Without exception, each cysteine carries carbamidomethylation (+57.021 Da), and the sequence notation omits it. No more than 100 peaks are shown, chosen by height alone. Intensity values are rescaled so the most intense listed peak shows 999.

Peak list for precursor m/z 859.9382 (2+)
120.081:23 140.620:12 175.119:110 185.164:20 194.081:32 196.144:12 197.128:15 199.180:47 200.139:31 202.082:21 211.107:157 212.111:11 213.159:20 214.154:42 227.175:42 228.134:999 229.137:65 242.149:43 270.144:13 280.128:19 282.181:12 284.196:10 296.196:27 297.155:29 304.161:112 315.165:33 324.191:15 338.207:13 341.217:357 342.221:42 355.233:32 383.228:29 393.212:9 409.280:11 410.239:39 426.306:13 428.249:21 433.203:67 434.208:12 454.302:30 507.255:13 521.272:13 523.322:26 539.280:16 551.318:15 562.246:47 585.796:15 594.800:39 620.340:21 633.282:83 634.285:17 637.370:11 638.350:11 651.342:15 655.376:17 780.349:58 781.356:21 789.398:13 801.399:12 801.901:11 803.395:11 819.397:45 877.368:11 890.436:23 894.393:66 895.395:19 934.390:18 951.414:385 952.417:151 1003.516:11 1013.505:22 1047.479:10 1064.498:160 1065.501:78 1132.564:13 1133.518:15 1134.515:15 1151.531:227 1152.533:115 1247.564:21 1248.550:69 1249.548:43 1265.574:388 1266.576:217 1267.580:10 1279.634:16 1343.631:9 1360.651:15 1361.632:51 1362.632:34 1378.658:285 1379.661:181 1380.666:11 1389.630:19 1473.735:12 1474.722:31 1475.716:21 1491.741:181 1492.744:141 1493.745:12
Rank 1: VQILNSLGNFAEEER [99%]
Molecular formula: C74H119N21O26
Calculated monoisotopic mass: 1717.8635 Da
Bond coverage: 13 of 14
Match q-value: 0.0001
Protein: TldD protein (tldD, B5Y9Y2)
Organism: Coprothermobacter proteolyticus
Annotation:
228.134	b2
1265.574	y11
951.414	y8
341.217	b3
1378.658	y12
1151.531	y10
1266.576	y11+i
1379.661	y12+i
1491.741	y13
1064.498	y9
211.107	b2-17
952.417	y8+i
1492.744	y13+i
1152.533	y10+i
304.161	y2
175.119	y1
633.282	y5
1065.501	y9+i
1248.550	y11-17
433.203	y3
894.393	y7
229.137	b2+i
780.349	y6
1361.632	y12-17
562.246	y4
199.180	int. IL-28
1249.548	y11-17+i
242.149	int. QI
227.175	int. IL
214.154	int. QI-28
342.221	b3+i
1362.632	y12-17+i
315.165	int. LNS
355.233	int. QIL
200.139	a2
1474.722	y13-17
454.302	b4
297.155	int. LNS-18
120.081	imm. F
1247.564	y11-18
1475.716	y13-17+i
781.356	y6+i
428.249	int. ILNS
202.082	int. NS
895.395	y7+i
934.390	y8-17
634.285	y5+i
655.376	b6
324.191	b3-17
551.318	b5-17
1360.651	y12-18
1133.518	y10-18
1134.515	y10-18+i
426.306	a4
1493.745	y13+2i
1473.735	y13-18
434.208	y3+i
801.399	y14-18(2+)
637.370	b6-18
212.111	b2-17+i
877.368	y7-17
801.901	y14-18(2+)+i
1380.666	y12+2i
638.350	b6-17
1267.580	y11+2i
1047.479	y9-17

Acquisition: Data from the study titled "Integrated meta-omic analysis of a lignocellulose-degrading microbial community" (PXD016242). The sample: organism: SEM1b microbial consortium (Ruminiclostridium thermocellum, Coprothermobacter proteolyticus, Methanothermobacter thermautotrophicus and others); material: cells from culture; medium: spruce cellulose medium; time: 18 h. Protein digestion was performed with trypsin. Mass spectrometer: Q Exactive. Fragmentation method: HCD.